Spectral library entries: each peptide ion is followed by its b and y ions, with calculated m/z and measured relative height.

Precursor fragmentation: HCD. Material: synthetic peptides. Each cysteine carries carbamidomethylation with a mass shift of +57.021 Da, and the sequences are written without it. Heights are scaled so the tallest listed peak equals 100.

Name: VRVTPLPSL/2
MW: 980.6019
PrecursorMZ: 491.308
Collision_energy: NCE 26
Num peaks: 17
132.102 3 y1
219.134 3 y2
228.650 1 b4(2+)
256.177 1 b2
277.176 2 b5(2+)
316.187 50 y3
333.719 2 b6(2+)
355.245 1 b3
382.245 5 b7(2+)
425.761 2 b8(2+)
429.271 1 y4
456.293 5 b4
526.324 1 y5
553.346 1 b5
627.371 1 y6
666.430 100 b6
850.515 7 b8

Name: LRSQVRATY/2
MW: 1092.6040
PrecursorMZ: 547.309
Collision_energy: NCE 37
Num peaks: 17
182.081 37 y1
243.145 2 b4(2+)
270.192 18 b2
283.129 29 y2
292.679 2 b5(2+)
354.166 1 y3
357.224 8 b3
370.730 52 b6(2+)
406.248 8 b7(2+)
456.772 27 b8(2+)
485.283 24 b4
490.767 16 y8(2+)
510.267 13 y4
584.352 23 b5
609.336 15 y5
737.394 14 y6
824.426 100 y7

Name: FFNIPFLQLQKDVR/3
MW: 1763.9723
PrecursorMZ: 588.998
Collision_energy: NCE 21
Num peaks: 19
175.119 1 y1
274.187 12 y2
295.144 15 b2
389.214 1 y3
409.187 19 b3
443.759 1 y7(2+)
500.301 1 y8(2+)
522.271 11 b4
573.835 2 y9(2+)
622.362 100 y10(2+)
645.368 1 y5
678.904 14 y11(2+)
735.925 74 y12(2+)
746.403 4 b12(2+)
758.452 1 y6
809.459 9 y13(2+)
879.476 1 b7
886.510 1 y7
1243.716 1 y10

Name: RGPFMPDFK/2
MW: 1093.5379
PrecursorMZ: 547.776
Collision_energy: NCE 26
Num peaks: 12
147.113 12 y1
294.181 75 y2
409.208 1 y3
458.251 3 b4
506.261 8 y4
589.292 17 b5
637.301 1 y5
784.370 2 y6
801.371 100 b7
881.423 1 y7
938.444 2 y8
948.440 13 b8